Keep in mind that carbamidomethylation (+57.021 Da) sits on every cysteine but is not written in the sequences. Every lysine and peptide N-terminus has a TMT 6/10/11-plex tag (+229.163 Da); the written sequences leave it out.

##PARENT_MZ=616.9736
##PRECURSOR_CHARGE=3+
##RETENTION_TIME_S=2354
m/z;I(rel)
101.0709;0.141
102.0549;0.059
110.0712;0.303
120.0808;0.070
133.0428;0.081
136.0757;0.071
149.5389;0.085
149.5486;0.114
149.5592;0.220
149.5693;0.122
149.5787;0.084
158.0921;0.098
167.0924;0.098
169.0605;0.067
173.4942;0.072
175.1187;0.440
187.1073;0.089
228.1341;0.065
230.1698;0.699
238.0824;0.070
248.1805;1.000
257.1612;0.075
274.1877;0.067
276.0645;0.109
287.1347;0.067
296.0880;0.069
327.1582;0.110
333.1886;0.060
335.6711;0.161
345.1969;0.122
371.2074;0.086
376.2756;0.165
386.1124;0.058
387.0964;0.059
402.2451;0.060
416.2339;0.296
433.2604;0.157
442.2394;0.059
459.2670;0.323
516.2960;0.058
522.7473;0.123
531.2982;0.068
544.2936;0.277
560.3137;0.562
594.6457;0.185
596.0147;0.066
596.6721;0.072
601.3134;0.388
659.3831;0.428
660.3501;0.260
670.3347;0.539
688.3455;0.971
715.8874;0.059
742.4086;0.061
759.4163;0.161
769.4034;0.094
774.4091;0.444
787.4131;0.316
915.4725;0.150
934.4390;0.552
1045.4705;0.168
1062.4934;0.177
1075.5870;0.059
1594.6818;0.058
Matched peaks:
175.1187,y1 +R
274.1877,y2 +V
402.2451,y3 +Q
459.2670,y4 +G
560.3137,y5 +T
659.3831,y6 +V
774.4091,y7 +D
934.4390,y8 +C
1062.4934,y9 +Q
345.1969,b1 +D
416.2339,b2 +A
544.2936,b3 +Q
601.3134,b4 +G
688.3455,b5 +S
787.4131,b6 +V
915.4725,b7 +Q
158.0921,y1-NH3
257.1612,y2-NH3
442.2394,y4-NH3
1045.4705,y9-NH3
522.7473,y9-H2O++
670.3347,b5-H2O
769.4034,b6-H2O
516.2960,a3
660.3501,a5
759.4163,a6
187.1073,internal SV
228.1341,internal VQ
276.0645,internal CD
287.1347,internal TGQ
101.0709,imm Q
133.0428,imm C(cam)
230.1698,tag ion
Proposed sequence: DAQGSVQCDVTGQVR
Confidence in the match: almost certain
Could also be: none close
Backbone bonds with an ion: 14 of 14; Precursor neutral mass: 1847.899 Da

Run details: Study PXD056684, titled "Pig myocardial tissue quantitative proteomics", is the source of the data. This one is from Sus scrofa domesticus. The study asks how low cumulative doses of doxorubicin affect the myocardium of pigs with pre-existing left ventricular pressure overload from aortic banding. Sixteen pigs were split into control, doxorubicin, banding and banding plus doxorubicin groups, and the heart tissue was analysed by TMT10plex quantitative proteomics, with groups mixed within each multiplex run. Experimental condition: strain: Large White; material: myocardial tissue. The sample was digested using trypsin. The instrument in this experiment was Orbitrap Fusion; ions were fragmented by HCD.